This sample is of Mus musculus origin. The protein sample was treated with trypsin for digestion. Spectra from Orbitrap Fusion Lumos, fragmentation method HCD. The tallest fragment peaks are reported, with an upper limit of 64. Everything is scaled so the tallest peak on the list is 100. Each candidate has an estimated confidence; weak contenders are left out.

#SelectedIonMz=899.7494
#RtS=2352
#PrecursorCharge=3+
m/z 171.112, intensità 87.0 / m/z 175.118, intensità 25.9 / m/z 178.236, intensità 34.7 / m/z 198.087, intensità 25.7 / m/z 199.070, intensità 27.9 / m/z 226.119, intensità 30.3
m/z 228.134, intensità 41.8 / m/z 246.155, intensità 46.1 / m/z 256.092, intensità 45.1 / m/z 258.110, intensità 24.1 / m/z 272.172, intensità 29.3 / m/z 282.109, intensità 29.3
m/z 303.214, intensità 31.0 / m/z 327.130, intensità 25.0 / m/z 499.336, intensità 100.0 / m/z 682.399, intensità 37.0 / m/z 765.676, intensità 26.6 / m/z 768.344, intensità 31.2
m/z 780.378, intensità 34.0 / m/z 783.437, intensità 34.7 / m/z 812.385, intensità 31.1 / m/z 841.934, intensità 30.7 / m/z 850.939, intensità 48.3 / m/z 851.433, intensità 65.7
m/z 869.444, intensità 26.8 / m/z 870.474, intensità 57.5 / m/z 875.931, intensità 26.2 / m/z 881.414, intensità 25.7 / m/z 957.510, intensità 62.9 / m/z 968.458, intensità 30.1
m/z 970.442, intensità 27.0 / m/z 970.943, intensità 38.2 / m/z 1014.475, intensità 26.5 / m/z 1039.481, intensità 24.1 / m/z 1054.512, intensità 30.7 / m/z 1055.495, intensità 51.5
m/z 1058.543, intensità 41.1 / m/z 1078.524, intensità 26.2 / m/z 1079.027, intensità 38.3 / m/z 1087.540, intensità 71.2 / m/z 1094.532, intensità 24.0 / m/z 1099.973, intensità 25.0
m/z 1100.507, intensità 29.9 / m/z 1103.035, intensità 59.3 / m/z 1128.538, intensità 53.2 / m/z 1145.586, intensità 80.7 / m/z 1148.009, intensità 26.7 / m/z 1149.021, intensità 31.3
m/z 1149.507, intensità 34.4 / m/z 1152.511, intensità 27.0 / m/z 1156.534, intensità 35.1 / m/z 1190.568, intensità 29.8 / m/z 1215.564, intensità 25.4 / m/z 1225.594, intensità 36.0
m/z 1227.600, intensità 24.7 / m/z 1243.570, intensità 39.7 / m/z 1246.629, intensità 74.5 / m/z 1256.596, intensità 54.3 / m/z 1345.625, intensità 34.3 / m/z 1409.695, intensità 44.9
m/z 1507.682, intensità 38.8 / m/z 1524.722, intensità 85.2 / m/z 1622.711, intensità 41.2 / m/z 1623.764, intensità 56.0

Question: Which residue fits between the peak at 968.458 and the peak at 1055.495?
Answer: gap=87.037; residue=serine (S); residue mass=87.032

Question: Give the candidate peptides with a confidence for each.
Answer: VAGSEGSSSTLVDYTSTSSTGGS(+79.97)PVRK [confident]

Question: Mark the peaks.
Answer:
171.112	b2+
228.134	b3+
303.214	y2+
499.336	y4+
682.399	y7-H3PO4+
780.378	y7+
870.474	y9-H3PO4+
957.510	y10-H3PO4+
968.458	y9+
1055.495	y10+
1078.524	y22-H3PO4++
1079.027	y22-H3PO4++ 13C
1145.586	y12-H3PO4+
1156.534	y11+
1243.570	y12+
1409.695	y14-H3PO4+
1507.682	y14+
1524.722	y15-H3PO4+
1622.711	y15+

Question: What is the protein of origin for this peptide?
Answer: E3 ubiquitin-protein ligase RBBP6 (Rbbp6, P97868), residues 1256 to 1282.

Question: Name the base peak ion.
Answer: The signal at m/z 499.336 is annotated y4+: the last 4 residues (PVRK), charge 1+.

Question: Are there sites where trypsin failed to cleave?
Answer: missed=1; after R26.

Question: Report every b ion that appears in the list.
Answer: b2 and b3.